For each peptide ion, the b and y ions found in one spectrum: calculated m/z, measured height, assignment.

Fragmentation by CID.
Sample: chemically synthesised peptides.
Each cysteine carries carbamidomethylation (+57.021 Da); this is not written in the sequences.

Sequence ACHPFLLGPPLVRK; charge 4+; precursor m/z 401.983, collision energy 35
147.113 3 y1
152.111 1 y2²⁺
172.460 1 y4³⁺
185.071 2 b3²⁺
201.645 3 y3²⁺
232.075 1 b2
233.597 3 b4²⁺
237.162 1 y6³⁺
256.169 4 y7³⁺
258.187 2 y4²⁺
303.214 4 y2
307.131 15 b5²⁺
331.559 3 y9³⁺
363.673 20 b6²⁺
369.134 34 b3
380.581 3 y10³⁺
383.750 100 y7²⁺
402.282 1 y3
420.215 11 b7²⁺
440.292 77 y8²⁺
448.726 57 b8²⁺
458.619 18 y12³⁺
466.187 2 b4
496.834 72 y9²⁺
497.252 72 b9²⁺
515.366 15 y4
545.779 7 b10²⁺
570.369 7 y10²⁺
602.321 2 b11²⁺
612.419 36 y5
613.255 25 b5
618.895 6 y11²⁺
651.855 1 b12²⁺
687.424 1 y12²⁺
709.472 2 y6
726.339 13 b6
729.906 1 b13²⁺
766.493 2 y7
767.440 1 y13²⁺
839.423 1 b7
879.577 1 y8
896.445 2 b8
992.661 1 y9
993.497 1 b9
1090.550 1 b10

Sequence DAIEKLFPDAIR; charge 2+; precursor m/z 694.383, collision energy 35
288.203 1 y2
300.155 9 b3
335.692 1 b6²⁺
359.240 28 y3
359.698 28 y6²⁺
409.226 1 b7²⁺
429.198 16 b4
474.267 3 y4
480.287 16 y8²⁺
515.266 1 b9²⁺
544.809 19 y9²⁺
550.785 1 b10²⁺
557.293 7 b5
571.320 65 y5
601.351 14 y10²⁺
607.327 1 b11²⁺
636.869 40 y11²⁺
670.377 46 b6
718.388 100 y6
817.445 35 b7
831.472 97 y7
914.498 2 b8
959.567 34 y8
1029.525 21 b9
1088.610 20 y9
1100.562 2 b10
1201.694 1 y10
1213.646 3 b11

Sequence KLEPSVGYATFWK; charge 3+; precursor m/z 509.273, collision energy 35
147.113 2 y1
167.100 1 y2²⁺
186.118 1 b3²⁺
240.634 1 y3²⁺
242.186 3 b2
278.160 3 b5²⁺
291.158 9 y4²⁺
326.676 13 y5²⁺
327.695 14 b6²⁺
333.192 13 y2
356.205 65 b7²⁺
371.229 30 b3
408.208 39 y6²⁺
436.719 88 y7²⁺
437.737 100 b8²⁺
468.282 4 b4
473.256 72 b9²⁺
480.261 40 y3
486.253 26 y8²⁺
523.779 39 b10²⁺
555.314 59 b5
578.295 20 y10²⁺
581.308 88 y4
597.314 13 b11²⁺
642.817 7 y11²⁺
652.345 81 y5
654.382 87 b6
690.353 52 b12²⁺
699.359 5 y12²⁺
711.404 60 b7
815.409 27 y6
872.430 31 y7
874.467 19 b8
945.504 6 b9
971.499 1 y8
1046.552 1 b10
1058.531 1 y9
1193.620 1 b11

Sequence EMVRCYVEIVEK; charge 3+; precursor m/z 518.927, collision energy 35
147.113 1 y1
188.116 1 y3²⁺
244.658 1 y4²⁺
261.090 1 b2
276.155 7 y2
309.179 4 y5²⁺
338.649 1 b5²⁺
358.713 18 y6²⁺
360.159 1 b3
375.224 14 y3
420.181 2 b6²⁺
440.245 3 y7²⁺
469.715 5 b7²⁺
488.308 19 y4
516.260 1 b4
534.236 1 b8²⁺
590.778 2 b9²⁺
598.311 30 y9²⁺
617.350 100 y5
640.312 1 b10²⁺
647.845 6 y10²⁺
676.291 1 b5
704.834 1 b11²⁺
713.365 1 y11²⁺
716.419 53 y6
839.354 1 b6
879.482 3 y7
938.422 1 b7
1039.513 1 y8
1067.465 1 b8
1180.549 1 b9

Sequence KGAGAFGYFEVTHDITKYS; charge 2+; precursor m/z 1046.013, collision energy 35
314.182 1 b4
385.219 4 b5
397.208 5 y3
450.224 1 b9²⁺
498.256 8 y4
532.275 10 y9²⁺
532.288 10 b6
564.280 1 b11²⁺
589.309 3 b7
611.340 7 y5
670.330 1 y11²⁺
683.333 2 b13²⁺
726.367 7 y6
740.846 26 b14²⁺
752.373 9 b8
780.372 1 y13²⁺
797.388 32 b15²⁺
847.912 37 b16²⁺
853.907 3 y14²⁺
863.426 10 y7
899.441 9 b9
911.960 99 b17²⁺
917.936 4 y16²⁺
953.455 6 y17²⁺
964.473 15 y8
981.965 40 y18²⁺
993.491 100 b18²⁺
1028.484 25 b10
1063.542 6 y9
1127.552 20 b11
1192.584 6 y10
1228.600 12 b12
1339.653 9 y11
1365.659 15 b13
1480.686 22 b14
1502.716 3 y12
1559.738 9 y13
1593.770 21 b15
1694.817 7 b16
1706.806 5 y14
1777.843 1 y15
1822.912 1 b17
1834.865 1 y16
1905.902 1 y17
1962.923 1 y18

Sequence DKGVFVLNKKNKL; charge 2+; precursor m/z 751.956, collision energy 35
244.129 1 b2
260.197 3 y2
301.151 1 b3
374.240 4 y3
380.224 1 b7²⁺
400.219 5 b4
429.282 1 y7²⁺
437.245 6 b8²⁺
501.293 1 b9²⁺
502.335 8 y4
547.287 5 b5
552.350 2 y9²⁺
565.340 10 b10²⁺
601.885 15 y10²⁺
622.362 11 b11²⁺
630.395 29 y11²⁺
630.430 29 y5
646.356 9 b6
686.409 100 b12²⁺
694.443 72 y12²⁺
744.473 16 y6
759.440 4 b7
857.557 18 y7
873.483 3 b8
956.625 12 y8
1001.578 9 b9
1103.693 28 y9
1129.673 13 b10
1202.762 1 y10
1243.716 4 b11
1259.783 6 y11

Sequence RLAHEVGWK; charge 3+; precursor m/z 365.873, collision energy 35
147.113 11 y1
167.100 1 y2²⁺
171.118 1 b3²⁺
195.610 1 y3²⁺
239.648 72 b4²⁺
245.145 2 y4²⁺
270.192 3 b2
304.169 100 b5²⁺
309.666 1 y5²⁺
333.192 9 y2
341.230 61 b3
353.703 25 b6²⁺
378.195 7 y6²⁺
382.214 37 b7²⁺
390.214 52 y3
413.714 1 y7²⁺
470.256 2 y8²⁺
475.254 22 b8²⁺
478.288 59 b4
489.282 59 y4
607.331 9 b5
618.325 37 y5
706.399 5 b6
755.383 1 y6
763.421 11 b7
826.421 1 y7

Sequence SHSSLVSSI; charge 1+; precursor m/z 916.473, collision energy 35
306.166 1 y3
312.130 4 b3
399.162 4 b4
405.234 1 y4
512.246 30 b5
518.318 1 y5
605.350 2 y6
611.315 100 b6
692.383 6 y7
698.347 40 b7
785.379 45 b8
829.441 1 y8

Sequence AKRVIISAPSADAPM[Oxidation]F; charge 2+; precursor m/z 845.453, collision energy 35
313.122 5 y2
356.240 3 b3
410.174 61 y3
455.309 3 b4
481.212 29 y4
512.319 1 b10²⁺
568.393 14 b5
596.238 2 y5
605.351 3 b12²⁺
640.870 5 b13²⁺
667.276 3 y6
681.477 38 b6
689.396 8 b14²⁺
745.887 5 y14²⁺
754.308 10 y7
762.914 48 b15²⁺
768.509 14 b7
839.546 20 b8
851.360 9 y8
922.398 10 y9
936.599 5 b9
1009.430 15 y10
1023.631 4 b10
1094.668 16 b11
1122.514 9 y11
1209.695 69 b12
1235.598 4 y12
1280.732 100 b13
1334.666 1 y13
1377.785 1 b14
1490.767 1 y14
1524.820 1 b15

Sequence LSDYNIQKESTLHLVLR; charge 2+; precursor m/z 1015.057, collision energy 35
288.203 1 y2
316.150 1 b3
387.271 8 y3
479.214 1 b4
500.355 13 y4
534.314 1 y9²⁺
546.272 1 b9²⁺
589.788 1 b10²⁺
593.257 9 b5
598.362 2 y10²⁺
637.414 30 y5
640.312 2 b11²⁺
662.391 4 y11²⁺
706.341 10 b6
718.933 10 y12²⁺
750.498 16 y6
765.383 2 b13²⁺
775.954 19 y13²⁺
821.925 2 b14²⁺
834.399 6 b7
851.546 16 y7
857.486 100 y14²⁺
871.460 5 b15²⁺
914.999 25 y15²⁺
938.578 53 y8
958.515 12 y16²⁺
962.494 4 b8
1067.621 75 y9
1091.537 13 b9
1178.569 6 b10
1195.716 60 y10
1279.616 3 b11
1323.774 55 y11
1392.701 5 b12
1436.858 15 y12
1529.759 8 b13
1550.901 5 y13
1642.844 7 b14
1713.965 1 y14
1741.912 6 b15
1828.992 1 y15
1854.996 8 b16

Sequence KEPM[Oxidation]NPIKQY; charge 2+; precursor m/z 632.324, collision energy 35
182.081 1 y1
258.145 6 b2
308.642 1 b5²⁺
310.140 22 y2
355.198 1 b3
357.168 1 b6²⁺
381.711 1 y6²⁺
438.235 27 y3
455.229 1 y7²⁺
477.758 2 b8²⁺
502.233 6 b4
503.755 27 y8²⁺
541.787 96 b9²⁺
568.276 4 y9²⁺
616.276 15 b5
648.372 16 y5
713.329 1 b6
762.414 14 y6
826.413 43 b7
909.450 1 y7
954.508 100 b8
1006.503 63 y8
1082.566 1 b9
1135.545 9 y9

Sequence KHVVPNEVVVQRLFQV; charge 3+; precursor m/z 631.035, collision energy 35
183.118 1 b3²⁺
246.145 6 y2
266.161 1 b2
281.179 1 b5²⁺
338.200 1 b6²⁺
365.230 1 b3
393.213 14 y3
395.732 1 y6²⁺
402.722 2 b7²⁺
445.266 2 y7²⁺
452.256 8 b8²⁺
464.298 2 b4
494.801 2 y8²⁺
501.790 18 b9²⁺
506.297 3 y4
544.335 1 y9²⁺
551.324 15 b10²⁺
561.351 1 b5
608.856 4 y10²⁺
615.354 10 b11²⁺
662.398 4 y5
665.878 1 y11²⁺
675.394 1 b6
693.404 15 b12²⁺
714.404 2 y12²⁺
749.946 96 b13²⁺
763.938 1 y13²⁺
790.457 5 y6
804.436 1 b7
813.472 1 y14²⁺
823.480 100 b14²⁺
882.002 2 y15²⁺
887.510 46 b15²⁺
889.525 6 y7
903.505 3 b8
988.594 3 y8
1002.573 2 b9
1087.662 1 y9
1101.641 1 b10
1216.705 1 y10
1385.801 1 b12

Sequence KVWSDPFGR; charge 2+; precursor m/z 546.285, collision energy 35
175.119 1 y1
228.171 5 b2
232.140 1 y2
238.634 1 y4²⁺
251.145 1 b4²⁺
296.148 1 y5²⁺
339.664 1 y6²⁺
357.184 1 b6²⁺
379.209 1 y3
414.250 4 b3
432.704 2 y7²⁺
459.229 1 b8²⁺
476.262 100 y4
482.238 2 y8²⁺
501.282 2 b4
591.289 6 y5
616.309 59 b5
678.321 17 y6
713.362 1 b6
860.430 1 b7
864.400 68 y7
917.452 1 b8
963.468 33 y8

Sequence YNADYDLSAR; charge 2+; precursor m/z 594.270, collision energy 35
175.119 1 y1
246.156 3 y2
278.114 47 b2
333.188 23 y3
349.151 16 b3
420.198 1 y7²⁺
446.272 17 y4
455.717 2 y8²⁺
464.178 19 b4
512.738 4 y9²⁺
561.299 36 y5
627.241 11 b5
724.362 48 y6
742.268 8 b6
839.389 52 y7
855.352 7 b7
910.427 100 y8
942.384 2 b8
1013.421 1 b9
1024.469 7 y9